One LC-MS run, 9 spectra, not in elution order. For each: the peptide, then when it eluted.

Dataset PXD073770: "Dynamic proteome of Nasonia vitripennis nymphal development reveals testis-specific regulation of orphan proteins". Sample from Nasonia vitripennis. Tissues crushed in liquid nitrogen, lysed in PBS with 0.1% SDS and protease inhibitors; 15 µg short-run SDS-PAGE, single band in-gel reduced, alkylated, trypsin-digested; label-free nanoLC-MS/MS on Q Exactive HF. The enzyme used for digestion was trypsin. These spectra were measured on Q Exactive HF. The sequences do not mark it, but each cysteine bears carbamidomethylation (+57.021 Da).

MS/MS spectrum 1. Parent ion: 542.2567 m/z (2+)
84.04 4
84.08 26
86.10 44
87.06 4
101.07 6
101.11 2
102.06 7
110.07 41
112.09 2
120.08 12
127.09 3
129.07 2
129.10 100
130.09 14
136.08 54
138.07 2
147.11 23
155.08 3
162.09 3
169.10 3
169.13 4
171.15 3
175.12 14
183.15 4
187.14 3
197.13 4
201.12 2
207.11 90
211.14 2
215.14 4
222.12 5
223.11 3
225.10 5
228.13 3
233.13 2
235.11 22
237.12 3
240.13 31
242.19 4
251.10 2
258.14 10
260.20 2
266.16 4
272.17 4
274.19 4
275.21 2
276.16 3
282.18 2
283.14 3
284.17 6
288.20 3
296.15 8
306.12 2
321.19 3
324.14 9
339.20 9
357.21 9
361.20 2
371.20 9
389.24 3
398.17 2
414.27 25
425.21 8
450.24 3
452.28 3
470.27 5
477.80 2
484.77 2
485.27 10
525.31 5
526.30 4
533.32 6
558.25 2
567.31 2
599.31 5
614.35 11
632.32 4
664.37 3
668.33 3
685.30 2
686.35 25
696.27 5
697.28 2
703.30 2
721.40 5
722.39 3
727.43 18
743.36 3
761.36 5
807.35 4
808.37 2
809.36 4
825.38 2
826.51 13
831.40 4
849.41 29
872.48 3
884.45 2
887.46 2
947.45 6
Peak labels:
* 147.11 = y1
* 284.17 = y2
* 371.20 = y3
* 470.27 = y4
* 599.31 = y5
* 686.35 = y6
* 849.41 = y7
* 425.21 = y7++
* 235.11 = b2
* 398.17 = b3
* 129.10 = y1-H2O
* 130.09 = y1-NH3
* 266.16 = y2-H2O
* 668.33 = y6-H2O
* 831.40 = y7-H2O
* 207.11 = a2
* 84.04 = imm E-H2O
* 84.08 = imm K-NH3
* 101.11 = imm K
* 102.06 = imm E
* 110.07 = imm H
* 120.08 = imm F
* 136.08 = imm Y
Hits:
#1 SFYSEVSHK [secure, 99%]
tR = 26.1 min

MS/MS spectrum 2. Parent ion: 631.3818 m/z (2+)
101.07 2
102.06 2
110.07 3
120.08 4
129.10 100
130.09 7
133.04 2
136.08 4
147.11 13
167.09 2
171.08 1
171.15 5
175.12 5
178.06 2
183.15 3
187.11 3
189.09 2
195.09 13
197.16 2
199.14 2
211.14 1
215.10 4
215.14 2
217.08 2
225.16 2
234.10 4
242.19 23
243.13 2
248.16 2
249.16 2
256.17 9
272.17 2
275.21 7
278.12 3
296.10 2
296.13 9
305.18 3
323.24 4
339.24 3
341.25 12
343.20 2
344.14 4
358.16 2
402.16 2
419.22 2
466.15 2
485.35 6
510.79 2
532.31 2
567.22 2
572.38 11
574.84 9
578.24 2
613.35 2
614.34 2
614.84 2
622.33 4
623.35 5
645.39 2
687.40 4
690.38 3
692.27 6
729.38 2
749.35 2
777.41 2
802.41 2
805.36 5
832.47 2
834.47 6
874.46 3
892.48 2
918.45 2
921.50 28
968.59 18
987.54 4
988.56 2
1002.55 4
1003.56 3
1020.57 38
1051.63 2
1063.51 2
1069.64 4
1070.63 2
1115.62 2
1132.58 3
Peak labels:
* 147.11 = y1
* 275.21 = y2
* 485.35 = y4
* 572.38 = y5
* 687.40 = y6
* 834.47 = y7
* 921.50 = y8
* 1020.57 = y9
* 510.79 = y9++
* 574.84 = y10++
* 242.19 = b2
* 341.25 = b3
* 690.38 = b6
* 777.41 = b7
* 874.46 = b8
* 987.54 = b9
* 129.10 = y1-H2O
* 130.09 = y1-NH3
* 225.16 = b2-NH3
* 323.24 = b3-H2O
* 183.15 = internal-PI-CO
* 187.11 = internal-VS
* 211.14 = internal-PI
* 339.24 = internal-PIK
* 120.08 = imm F
Hits:
#1 LKVSFDSPIKK [secure, 99%]
tR = 36.5 min

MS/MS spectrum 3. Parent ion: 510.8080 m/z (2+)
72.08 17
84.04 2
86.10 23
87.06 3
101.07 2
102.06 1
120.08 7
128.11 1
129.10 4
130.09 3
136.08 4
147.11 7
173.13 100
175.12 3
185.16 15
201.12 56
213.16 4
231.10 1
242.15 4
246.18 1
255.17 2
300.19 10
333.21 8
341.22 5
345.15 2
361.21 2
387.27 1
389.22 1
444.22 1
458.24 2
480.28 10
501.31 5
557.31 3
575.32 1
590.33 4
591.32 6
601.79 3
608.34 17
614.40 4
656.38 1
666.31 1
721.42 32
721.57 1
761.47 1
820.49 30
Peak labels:
* 147.11 = y1
* 246.18 = y2
* 333.21 = y3
* 480.28 = y4
* 608.34 = y5
* 721.42 = y6
* 361.21 = y6++
* 820.49 = y7
* 201.12 = b2
* 300.19 = b3
* 129.10 = y1-H2O
* 130.09 = y1-NH3
* 590.33 = y5-H2O
* 591.32 = y5-NH3
* 173.13 = a2
* 185.16 = internal-LV-CO
* 213.16 = internal-LV
* 242.15 = internal-IQ
* 341.22 = internal-VIQ
* 389.22 = internal-IQF
* 72.08 = imm V
* 84.04 = imm Q-NH3
* 86.10 = imm L/I
* 101.07 = imm Q
* 120.08 = imm F
Hits:
#1 SLVIQFSVK [secure, 99%]
tR = 66.7 min

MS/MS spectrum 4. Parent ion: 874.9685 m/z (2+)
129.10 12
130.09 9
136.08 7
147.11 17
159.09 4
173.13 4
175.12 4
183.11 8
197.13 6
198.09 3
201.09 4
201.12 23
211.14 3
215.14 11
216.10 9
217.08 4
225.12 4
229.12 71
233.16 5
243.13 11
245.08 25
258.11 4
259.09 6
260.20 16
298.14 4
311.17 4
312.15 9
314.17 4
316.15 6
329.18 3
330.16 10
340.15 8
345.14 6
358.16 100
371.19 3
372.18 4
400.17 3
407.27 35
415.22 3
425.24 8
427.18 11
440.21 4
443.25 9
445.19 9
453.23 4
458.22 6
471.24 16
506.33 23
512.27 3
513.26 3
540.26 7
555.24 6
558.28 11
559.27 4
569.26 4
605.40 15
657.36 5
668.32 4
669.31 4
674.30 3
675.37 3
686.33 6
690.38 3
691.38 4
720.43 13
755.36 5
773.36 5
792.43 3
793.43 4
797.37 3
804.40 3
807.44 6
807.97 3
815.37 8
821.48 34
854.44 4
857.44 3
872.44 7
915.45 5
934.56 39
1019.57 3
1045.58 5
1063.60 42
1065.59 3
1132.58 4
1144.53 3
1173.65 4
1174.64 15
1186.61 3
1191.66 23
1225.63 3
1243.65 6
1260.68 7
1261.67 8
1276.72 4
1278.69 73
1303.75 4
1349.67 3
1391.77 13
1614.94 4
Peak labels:
* 147.11 = y1
* 260.20 = y2
* 407.27 = y3
* 506.33 = y4
* 605.40 = y5
* 720.43 = y6
* 821.48 = y7
* 934.56 = y8
* 1063.60 = y9
* 1191.66 = y10
* 1278.69 = y11
* 1391.77 = y12
* 229.12 = b2
* 358.16 = b3
* 471.24 = b4
* 558.28 = b5
* 686.33 = b6
* 815.37 = b7
* 1144.53 = b10
* 129.10 = y1-H2O
* 130.09 = y1-NH3
* 1045.58 = y9-H2O
* 1173.65 = y10-H2O
* 1174.64 = y10-NH3
* 1260.68 = y11-H2O
* 1261.67 = y11-NH3
* 340.15 = b3-H2O
* 453.23 = b4-H2O
* 540.26 = b5-H2O
* 668.32 = b6-H2O
* 669.31 = b6-NH3
* 797.37 = b7-H2O
* 201.12 = a2
* 330.16 = a3
* 443.25 = a4
* 197.13 = internal-LT-H2O
* 198.09 = internal-SQ-H2O
* 215.14 = internal-LT
* 216.10 = internal-SQ
* 217.08 = internal-TD
* 225.12 = internal-EL-H2O
* 243.13 = internal-EL
* 245.08 = internal-DE
* 258.11 = internal-QE
* 298.14 = internal-TDV-H2O
* 311.17 = internal-LSQ-H2O
* 314.17 = internal-DVV
* 316.15 = internal-TDV
* 329.18 = internal-LSQ
* 345.14 = internal-SQE
* 371.19 = internal-QEL
* 415.22 = internal-TDVV
* 445.19 = internal-DELS
* 458.22 = internal-ELSQ
Hits:
#1 LDELSQELTDVVFLK [secure, 99%]
tR = 86.9 min

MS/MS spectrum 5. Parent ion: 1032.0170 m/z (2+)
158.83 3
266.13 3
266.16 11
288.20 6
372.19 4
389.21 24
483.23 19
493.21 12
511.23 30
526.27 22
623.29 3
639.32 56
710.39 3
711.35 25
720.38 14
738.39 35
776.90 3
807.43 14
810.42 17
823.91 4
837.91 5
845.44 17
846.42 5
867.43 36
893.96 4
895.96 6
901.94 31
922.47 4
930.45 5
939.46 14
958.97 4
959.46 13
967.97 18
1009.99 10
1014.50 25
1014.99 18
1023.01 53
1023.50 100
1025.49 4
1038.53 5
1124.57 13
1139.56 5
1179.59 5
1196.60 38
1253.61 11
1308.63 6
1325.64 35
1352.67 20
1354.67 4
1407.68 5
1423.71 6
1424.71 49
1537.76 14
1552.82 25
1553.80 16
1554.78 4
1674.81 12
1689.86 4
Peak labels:
* 389.21 = y4
* 526.27 = y5
* 711.35 = y7
* 810.42 = y8
* 939.46 = y9
* 1038.53 = y10
* 1139.56 = y11
* 1196.60 = y12
* 1325.64 = y13
* 1424.71 = y14
* 1552.82 = y15
* 776.90 = y15++
* 1689.86 = y16
* 845.44 = y16++
* 895.96 = y17++
* 511.23 = b5
* 639.32 = b6
* 738.39 = b7
* 867.43 = b8
* 1025.49 = b10
* 1124.57 = b11
* 1253.61 = b12
* 1352.67 = b13
* 1423.71 = b14
* 1537.76 = b15
* 1674.81 = b16
* 837.91 = b16++
* 901.94 = b17++
* 930.45 = b18++
* 958.97 = b19++
* 372.19 = y4-NH3
* 623.29 = y6-NH3
* 1179.59 = y12-NH3
* 1308.63 = y13-NH3
* 1407.68 = y14-NH3
* 493.21 = b5-H2O
* 720.38 = b7-H2O
* 483.23 = a5
* 710.39 = a7
* 1023.01 = precursor-H2O++
* 1023.50 = precursor-NH3++
* 266.13 = internal-HQ
* 266.16 = internal-HK
Hits:
#1 SGQTHKVEGTVEVANHQGGK [secure, 99%]
tR = 13.3 min

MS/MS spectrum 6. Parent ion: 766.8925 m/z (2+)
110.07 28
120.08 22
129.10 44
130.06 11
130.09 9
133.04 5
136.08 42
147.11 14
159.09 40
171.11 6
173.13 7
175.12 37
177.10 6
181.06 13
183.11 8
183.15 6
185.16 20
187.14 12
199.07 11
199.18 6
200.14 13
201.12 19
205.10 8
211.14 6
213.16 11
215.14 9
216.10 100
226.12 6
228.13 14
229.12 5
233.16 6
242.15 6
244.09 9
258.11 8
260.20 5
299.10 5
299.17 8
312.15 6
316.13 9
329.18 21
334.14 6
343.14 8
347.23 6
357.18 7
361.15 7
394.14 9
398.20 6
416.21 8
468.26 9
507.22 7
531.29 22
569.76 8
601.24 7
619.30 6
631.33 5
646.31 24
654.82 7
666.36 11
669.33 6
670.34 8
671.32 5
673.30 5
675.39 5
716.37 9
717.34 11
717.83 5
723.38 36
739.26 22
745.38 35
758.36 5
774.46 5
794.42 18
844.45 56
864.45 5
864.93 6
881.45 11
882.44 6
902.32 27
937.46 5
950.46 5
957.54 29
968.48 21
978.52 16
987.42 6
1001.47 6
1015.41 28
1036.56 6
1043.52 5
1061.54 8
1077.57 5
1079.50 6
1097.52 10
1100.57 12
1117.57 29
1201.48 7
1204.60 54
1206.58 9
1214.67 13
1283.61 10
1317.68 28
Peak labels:
* 175.12 = y1
* 531.29 = y4
* 646.31 = y5
* 745.38 = y6
* 844.45 = y7
* 957.54 = y8
* 1117.57 = y9
* 1204.60 = y10
* 1317.68 = y11
* 723.38 = y12++
* 216.10 = b2
* 329.18 = b3
* 416.21 = b4
* 199.07 = b2-NH3
* 312.15 = b3-NH3
* 398.20 = b4-H2O
* 671.32 = b6-H2O
* 343.14 = internal-LSC-H2O
* 357.18 = internal-NIE
* 361.15 = internal-LSC
* 133.04 = imm C(cam)
Hits:
#1 SQLSCIVVDNIER [secure, 99%]
tR = 66.5 min

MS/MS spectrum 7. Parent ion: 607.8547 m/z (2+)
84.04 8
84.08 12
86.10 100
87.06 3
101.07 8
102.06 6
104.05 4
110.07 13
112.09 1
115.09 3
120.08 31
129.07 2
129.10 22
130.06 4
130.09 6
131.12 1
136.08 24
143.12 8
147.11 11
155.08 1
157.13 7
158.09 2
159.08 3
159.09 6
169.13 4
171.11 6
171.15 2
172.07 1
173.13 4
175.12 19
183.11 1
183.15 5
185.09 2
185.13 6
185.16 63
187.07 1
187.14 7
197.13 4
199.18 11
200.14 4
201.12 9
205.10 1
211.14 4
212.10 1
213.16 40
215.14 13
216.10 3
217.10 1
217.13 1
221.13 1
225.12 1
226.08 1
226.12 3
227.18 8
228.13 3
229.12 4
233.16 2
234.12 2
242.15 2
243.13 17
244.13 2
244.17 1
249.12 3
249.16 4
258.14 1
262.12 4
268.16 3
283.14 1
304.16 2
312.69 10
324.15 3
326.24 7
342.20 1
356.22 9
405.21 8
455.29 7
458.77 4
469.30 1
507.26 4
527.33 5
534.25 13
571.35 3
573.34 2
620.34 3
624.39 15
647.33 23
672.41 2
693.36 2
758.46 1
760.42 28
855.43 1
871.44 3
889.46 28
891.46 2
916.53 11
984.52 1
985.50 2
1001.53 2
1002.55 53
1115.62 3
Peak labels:
* 175.12 = y1
* 304.16 = y2
* 405.21 = y3
* 534.25 = y4
* 647.33 = y5
* 760.42 = y6
* 889.46 = y7
* 1002.55 = y8
* 1115.62 = y9
* 213.16 = b2
* 326.24 = b3
* 455.29 = b4
* 158.09 = y1-NH3
* 185.16 = a2
* 199.18 = internal-IL-CO
* 215.14 = internal-LE-CO
* 225.12 = internal-LE-H2O
* 227.18 = internal-IL
* 243.13 = internal-LE
* 356.22 = internal-ILE
* 469.30 = internal-ILEL
* 84.04 = imm E-H2O
* 86.10 = imm L/I
* 102.06 = imm E
* 112.09 = imm R-NH3
Hits:
#1 VILELIETER [secure, 99%]
tR = 72.9 min

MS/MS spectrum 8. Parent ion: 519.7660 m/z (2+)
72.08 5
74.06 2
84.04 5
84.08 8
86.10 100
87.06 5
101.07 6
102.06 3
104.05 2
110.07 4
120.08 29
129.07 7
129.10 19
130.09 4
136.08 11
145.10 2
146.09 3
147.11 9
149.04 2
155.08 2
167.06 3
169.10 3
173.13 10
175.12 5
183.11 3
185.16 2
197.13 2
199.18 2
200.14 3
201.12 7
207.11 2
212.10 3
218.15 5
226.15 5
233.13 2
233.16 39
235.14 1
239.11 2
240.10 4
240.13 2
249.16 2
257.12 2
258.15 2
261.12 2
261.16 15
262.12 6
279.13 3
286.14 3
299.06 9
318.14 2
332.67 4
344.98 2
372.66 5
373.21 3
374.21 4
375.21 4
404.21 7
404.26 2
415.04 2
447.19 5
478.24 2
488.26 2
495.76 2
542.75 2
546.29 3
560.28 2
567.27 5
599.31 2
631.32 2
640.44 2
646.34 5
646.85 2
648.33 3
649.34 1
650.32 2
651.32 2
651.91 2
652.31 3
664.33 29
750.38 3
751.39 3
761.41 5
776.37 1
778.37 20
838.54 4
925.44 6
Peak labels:
* 147.11 = y1
* 218.15 = y2
* 404.21 = y4
* 567.27 = y5
* 664.33 = y6
* 332.67 = y6++
* 778.37 = y7
* 925.44 = y8
* 261.16 = b2
* 129.10 = y1-H2O
* 130.09 = y1-NH3
* 200.14 = y2-H2O
* 201.12 = y2-NH3
* 233.16 = a2
* 212.10 = internal-NP
* 233.13 = internal-PY-CO
* 261.12 = internal-PY
* 262.12 = internal-FN
* 318.14 = internal-PYG
* 447.19 = internal-PYGE
* 84.04 = imm E-H2O
* 84.08 = imm K-NH3
* 86.10 = imm L/I
* 87.06 = imm N
* 102.06 = imm E
* 120.08 = imm F
* 136.08 = imm Y
Hits:
#1 IFNPYGEAK [secure, 99%]
tR = 40.7 min

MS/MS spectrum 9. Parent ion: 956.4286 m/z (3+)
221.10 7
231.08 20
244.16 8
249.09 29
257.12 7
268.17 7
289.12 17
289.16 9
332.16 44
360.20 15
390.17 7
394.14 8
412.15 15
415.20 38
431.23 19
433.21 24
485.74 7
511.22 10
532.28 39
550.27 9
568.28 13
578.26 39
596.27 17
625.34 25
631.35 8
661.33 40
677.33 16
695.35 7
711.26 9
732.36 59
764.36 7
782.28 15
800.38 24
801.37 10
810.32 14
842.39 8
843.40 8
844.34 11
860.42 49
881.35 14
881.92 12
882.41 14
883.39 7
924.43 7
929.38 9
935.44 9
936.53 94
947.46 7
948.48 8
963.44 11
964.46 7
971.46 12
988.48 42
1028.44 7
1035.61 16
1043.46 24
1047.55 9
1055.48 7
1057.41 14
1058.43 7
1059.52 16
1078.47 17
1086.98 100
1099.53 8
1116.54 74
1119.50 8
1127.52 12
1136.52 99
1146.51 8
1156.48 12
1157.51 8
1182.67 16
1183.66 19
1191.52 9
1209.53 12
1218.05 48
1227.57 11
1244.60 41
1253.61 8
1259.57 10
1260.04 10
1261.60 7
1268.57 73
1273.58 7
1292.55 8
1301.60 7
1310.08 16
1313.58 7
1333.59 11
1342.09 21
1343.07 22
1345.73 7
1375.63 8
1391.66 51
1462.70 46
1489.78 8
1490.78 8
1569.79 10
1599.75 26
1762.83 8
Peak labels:
* 289.16 = y2
* 360.20 = y3
* 431.23 = y4
* 532.28 = y5
* 661.33 = y6
* 732.36 = y7
* 860.42 = y8
* 988.48 = y9
* 1059.52 = y10
* 1116.54 = y11
* 1244.60 = y12
* 1391.66 = y13
* 1462.70 = y14
* 1599.75 = y15
* 800.38 = y15++
* 1762.83 = y16
* 881.92 = y16++
* 963.44 = y17++
* 1043.46 = y18++
* 1086.98 = y19++
* 1136.52 = y20++
* 1218.05 = y21++
* 1268.57 = y22++
* 1342.09 = y23++
* 332.16 = b3
* 433.21 = b4
* 596.27 = b5
* 695.35 = b6
* 843.40 = y8-NH3
* 971.46 = y9-NH3
* 485.74 = y9-H2O++
* 1099.53 = y11-NH3
* 1227.57 = y12-NH3
* 1078.47 = y19-NH3++
* 1127.52 = y20-H2O++
* 1209.53 = y21-NH3++
* 1259.57 = y22-H2O++
* 1260.04 = y22-NH3++
* 1310.08 = y23-CH4SO++
* 1333.59 = y23-NH3++
* 268.17 = b3-CH4SO
* 415.20 = b4-H2O
* 578.26 = b5-H2O
* 631.35 = b6-CH4SO
* 677.33 = b6-H2O
* 764.36 = b7-H2O
* 568.28 = a5
* 221.10 = internal-M(ox)T-CO
* 231.08 = internal-M(ox)T-H2O
* 249.09 = internal-M(ox)T
* 257.12 = internal-QQ
* 394.14 = internal-M(ox)TY-H2O
* 412.15 = internal-M(ox)TY
* 511.22 = internal-M(ox)TYV
Hits:
#1 AIM(ox)TYVSCYYHAFQGAQQAETAANR [probable, 90%]
tR = 68.9 min